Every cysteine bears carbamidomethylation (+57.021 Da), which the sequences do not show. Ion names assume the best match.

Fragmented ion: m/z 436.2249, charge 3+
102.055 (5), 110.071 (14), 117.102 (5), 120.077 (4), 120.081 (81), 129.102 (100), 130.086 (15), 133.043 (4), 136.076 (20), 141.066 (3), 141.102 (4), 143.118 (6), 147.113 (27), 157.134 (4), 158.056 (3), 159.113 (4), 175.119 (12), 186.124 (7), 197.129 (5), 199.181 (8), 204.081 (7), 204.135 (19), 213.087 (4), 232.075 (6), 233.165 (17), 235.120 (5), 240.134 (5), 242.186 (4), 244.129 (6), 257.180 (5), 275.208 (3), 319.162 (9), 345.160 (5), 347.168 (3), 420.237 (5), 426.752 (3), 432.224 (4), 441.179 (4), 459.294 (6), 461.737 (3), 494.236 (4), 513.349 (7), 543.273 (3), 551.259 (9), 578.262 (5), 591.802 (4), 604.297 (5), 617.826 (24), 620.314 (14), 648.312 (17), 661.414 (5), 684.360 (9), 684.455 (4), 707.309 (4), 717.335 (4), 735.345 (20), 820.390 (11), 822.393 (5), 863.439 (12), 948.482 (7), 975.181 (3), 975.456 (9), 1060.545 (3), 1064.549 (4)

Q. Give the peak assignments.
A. 120.081 immonium F, 133.043 immonium C(cam), 175.119 y(1), 345.160 int. CAI, 347.168 y(3), 432.224 y(8)++, 494.236 y(4), 551.259 y(5), 604.297 y(11)++, 648.312 y(6), 717.335 y(7)-H2O, 735.345 y(7), 863.439 y(8)

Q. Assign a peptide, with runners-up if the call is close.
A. VCAIKSPGFGDR, 0.99

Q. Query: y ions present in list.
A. y1, y3, y4, y5, y6, y7, y8 and y11.

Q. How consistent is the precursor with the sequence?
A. Taking 436.2239 as the calculated m/z, the error equals +2.2 ppm.

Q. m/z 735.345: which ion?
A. The identity of the m/z 735.345 peak is y(7): the last 7 residues (SPGFGDR), charge 1+.